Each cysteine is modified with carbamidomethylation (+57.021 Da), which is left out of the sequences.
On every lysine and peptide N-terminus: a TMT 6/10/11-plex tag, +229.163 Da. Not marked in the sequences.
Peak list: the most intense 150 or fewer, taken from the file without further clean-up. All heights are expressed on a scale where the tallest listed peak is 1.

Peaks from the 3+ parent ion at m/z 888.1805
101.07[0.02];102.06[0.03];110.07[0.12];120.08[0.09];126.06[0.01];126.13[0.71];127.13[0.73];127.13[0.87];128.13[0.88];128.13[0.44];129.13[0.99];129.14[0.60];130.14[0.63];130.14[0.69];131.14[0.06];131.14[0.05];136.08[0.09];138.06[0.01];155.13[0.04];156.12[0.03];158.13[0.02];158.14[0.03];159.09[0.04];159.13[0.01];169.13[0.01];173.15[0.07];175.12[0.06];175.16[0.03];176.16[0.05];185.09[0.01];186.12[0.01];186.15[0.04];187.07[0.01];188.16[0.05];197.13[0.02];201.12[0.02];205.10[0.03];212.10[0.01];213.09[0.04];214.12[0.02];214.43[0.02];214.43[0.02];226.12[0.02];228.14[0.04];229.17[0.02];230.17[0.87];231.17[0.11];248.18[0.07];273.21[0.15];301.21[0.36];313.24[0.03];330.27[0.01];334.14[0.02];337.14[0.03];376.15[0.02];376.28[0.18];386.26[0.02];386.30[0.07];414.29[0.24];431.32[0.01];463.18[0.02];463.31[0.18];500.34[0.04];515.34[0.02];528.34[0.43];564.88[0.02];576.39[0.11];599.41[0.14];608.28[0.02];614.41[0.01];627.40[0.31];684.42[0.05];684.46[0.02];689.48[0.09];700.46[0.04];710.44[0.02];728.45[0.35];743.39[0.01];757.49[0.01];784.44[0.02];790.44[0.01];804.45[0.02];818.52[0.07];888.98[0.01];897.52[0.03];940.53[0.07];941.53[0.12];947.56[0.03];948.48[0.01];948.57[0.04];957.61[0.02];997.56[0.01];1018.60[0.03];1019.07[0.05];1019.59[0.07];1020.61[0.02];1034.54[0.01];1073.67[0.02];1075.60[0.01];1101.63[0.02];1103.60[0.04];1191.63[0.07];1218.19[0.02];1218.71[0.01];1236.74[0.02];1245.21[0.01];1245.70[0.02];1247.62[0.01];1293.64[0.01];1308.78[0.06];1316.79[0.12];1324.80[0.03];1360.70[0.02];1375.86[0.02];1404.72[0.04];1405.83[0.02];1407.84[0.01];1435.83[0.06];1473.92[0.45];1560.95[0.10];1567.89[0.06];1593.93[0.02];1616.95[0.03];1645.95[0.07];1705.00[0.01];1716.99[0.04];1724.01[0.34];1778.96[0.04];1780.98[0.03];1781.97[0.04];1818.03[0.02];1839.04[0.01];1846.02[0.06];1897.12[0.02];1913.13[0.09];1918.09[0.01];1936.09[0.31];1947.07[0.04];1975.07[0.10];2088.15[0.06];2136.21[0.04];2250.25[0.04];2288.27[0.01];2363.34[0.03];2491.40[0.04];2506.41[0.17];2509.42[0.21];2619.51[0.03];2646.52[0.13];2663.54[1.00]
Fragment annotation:
y1: 376.28
y2: 463.31
y3: 576.39
y4: 689.48
y5: 818.52
y6: 947.56
y7: 1018.60
y8: 1375.86
b1: 301.21
b2: 414.29
b3: 528.34
b4: 627.40
b5: 728.45
b7: 940.53
b8: 1103.60
y11-H2O: 1705.00
b5-H2O: 710.44
a1: 273.21
a2: 386.30
a3: 500.34
a4: 599.41
a5: 700.46
a8: 1075.60
int(PDY): 376.15
int(PDYS): 463.18
int(PKAEE): 784.44
int(PKAEEL): 897.52
immonium E: 102.06
immonium Y: 136.08
cleaved tag: 230.17
reporter ion: 126.13
reporter ion: 127.13
reporter ion: 127.13
reporter ion: 128.13
reporter ion: 128.13
reporter ion: 129.13
reporter ion: 129.14
reporter ion: 130.14
reporter ion: 130.14
reporter ion: 131.14
reporter ion: 131.14
cleaved tag isotope: 231.17
Interpretation: ALNVTPDYSPKAEELLSK (0.99)
Modified residues: only the fixed ones | Chemical formula: C112[13C]12H203N24[15N]3O36 | Precursor mass error: -0.0 ppm | Explained intensity: 64% | Protein match: Tetratricopeptide repeat protein 5 (TTC5, Q8N0Z6) | Precursor neutral mass: 2661.520 Da | Order not fixed by the main ion series: P6-D7, S9-P10

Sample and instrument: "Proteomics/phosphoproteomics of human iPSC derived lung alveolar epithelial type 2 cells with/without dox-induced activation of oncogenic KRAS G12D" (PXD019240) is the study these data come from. Derived from Homo sapiens. The sample: strain: iPSC line with NKX2-1 GFP and SFTPC tdTomato reporters; material: iPSC-derived alveolar epithelial type 2 cells; genotype: doxycycline-inducible KRAS G12D in AAVS1; extract: whole proteome; tmt mix: doxycycline vs vehicle. The digest was prepared with trypsin. The mass spectrometer was Q Exactive HF-X. Peaks come from MaxQuant's processed lists, in which most multiply charged fragments are given as 1+.